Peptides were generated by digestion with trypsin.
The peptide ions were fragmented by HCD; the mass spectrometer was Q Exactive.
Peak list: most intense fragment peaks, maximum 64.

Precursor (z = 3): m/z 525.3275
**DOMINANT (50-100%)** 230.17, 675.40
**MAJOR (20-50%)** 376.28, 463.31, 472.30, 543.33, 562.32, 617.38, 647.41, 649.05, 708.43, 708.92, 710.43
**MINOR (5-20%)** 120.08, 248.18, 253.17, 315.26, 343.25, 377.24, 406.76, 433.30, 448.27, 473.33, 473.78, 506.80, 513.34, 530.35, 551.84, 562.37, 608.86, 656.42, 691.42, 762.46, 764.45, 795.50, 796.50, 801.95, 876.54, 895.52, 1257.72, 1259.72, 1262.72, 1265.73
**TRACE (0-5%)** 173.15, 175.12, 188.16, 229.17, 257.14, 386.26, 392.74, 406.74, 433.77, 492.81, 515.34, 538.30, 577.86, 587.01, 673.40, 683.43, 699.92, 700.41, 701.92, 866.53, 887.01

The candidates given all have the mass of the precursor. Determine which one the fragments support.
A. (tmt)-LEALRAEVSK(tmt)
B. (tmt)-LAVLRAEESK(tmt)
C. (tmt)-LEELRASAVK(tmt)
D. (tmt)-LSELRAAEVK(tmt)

Answer: A
Matched b and y ions stand at 12 for A, 3 for B, 4 for C and 2 for D.

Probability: 0.99
Peak labels: 376.28: y1 +K(tmt), 463.31: y2 +S, 562.37: y3 +V, 691.42: y4 +E, 762.46: y5 +A, 551.84: y8^2+ +ALR, 343.25: b1 +(tmt)-L, 472.30: b2 +E, 543.33: b3 +A, 656.42: b4 +L, 406.76: b5^2+ +R, 506.80: b7^2+ +AE, 673.40: y4-H2O, 795.50: b5-NH3, 866.53: b6-NH3, 433.77: b6-NH3^2+, 315.26: a1, 515.34: a3, 230.17: intact tag
Probable second peptide in the scan: (tmt)-FAGGLHFSGPK(tmt), charge 3, m/z 525.97; its peaks: 448.27: b2, 473.33: y2, 530.35: y3, 562.32: b4, 617.38: y4, 675.40: b5, 764.45: y5